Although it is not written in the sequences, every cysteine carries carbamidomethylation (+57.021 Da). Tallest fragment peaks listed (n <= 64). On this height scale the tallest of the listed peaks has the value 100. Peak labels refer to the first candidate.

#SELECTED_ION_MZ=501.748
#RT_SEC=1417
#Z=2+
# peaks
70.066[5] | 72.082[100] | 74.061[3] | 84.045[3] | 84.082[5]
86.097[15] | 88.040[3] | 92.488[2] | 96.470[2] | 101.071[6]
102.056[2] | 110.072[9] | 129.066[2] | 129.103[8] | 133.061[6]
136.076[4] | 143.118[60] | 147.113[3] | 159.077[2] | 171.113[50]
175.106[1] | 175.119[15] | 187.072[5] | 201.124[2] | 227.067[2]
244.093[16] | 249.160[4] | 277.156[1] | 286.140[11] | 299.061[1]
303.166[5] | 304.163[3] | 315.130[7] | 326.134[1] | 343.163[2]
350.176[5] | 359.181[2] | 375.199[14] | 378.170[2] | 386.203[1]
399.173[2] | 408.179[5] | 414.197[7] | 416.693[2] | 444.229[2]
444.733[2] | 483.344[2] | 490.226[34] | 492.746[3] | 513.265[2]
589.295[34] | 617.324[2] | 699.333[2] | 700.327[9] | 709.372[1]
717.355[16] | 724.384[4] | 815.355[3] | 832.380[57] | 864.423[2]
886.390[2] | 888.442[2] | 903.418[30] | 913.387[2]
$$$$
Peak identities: 175.119 y1, 304.163 y2, 375.199 y3, 490.226 y4, 589.295 y5, 717.355 y6, 359.181 y6²⁺, 832.380 y7, 416.693 y7²⁺, 903.418 y8, 171.113 b2, 286.140 b3, 414.197 b4, 513.265 b5, 699.333 b7, 700.327 y6-NH3, 350.176 y6-H2O²⁺, 815.355 y7-NH3, 408.179 y7-NH3²⁺, 886.390 y8-NH3, 143.118 a2, 386.203 a4, 492.746 parent-H2O²⁺, 159.077 int(AD-CO), 187.072 int(AD), 244.093 int(DQ), 315.130 int(ADQ), 343.163 int(DQV), 72.082 Imm-V, 84.045 Imm-E-H2O, 88.040 Imm-D, 101.071 Imm-Q, 102.056 Imm-E
Peptide matches:
1. VADQVDAER, 99%
PTMs: none | Molecular formula: C40H67N13O17 | Intensity explained: 83% | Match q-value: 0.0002 | Order not fixed by the main ion series: none

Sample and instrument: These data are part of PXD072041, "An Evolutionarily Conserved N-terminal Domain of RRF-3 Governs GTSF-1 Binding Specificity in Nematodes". The study covers Caenorhabditis briggsae and Pristionchus pacificus. Conditions of this sample: material: whole animals (gravid adults); genotype: wild type; treatment: IgG control (rabbit IgG); time: adult; extract: immunoprecipitation. Enzyme: trypsin. The instrument was Q Exactive Plus, and the fragmentation method was HCD.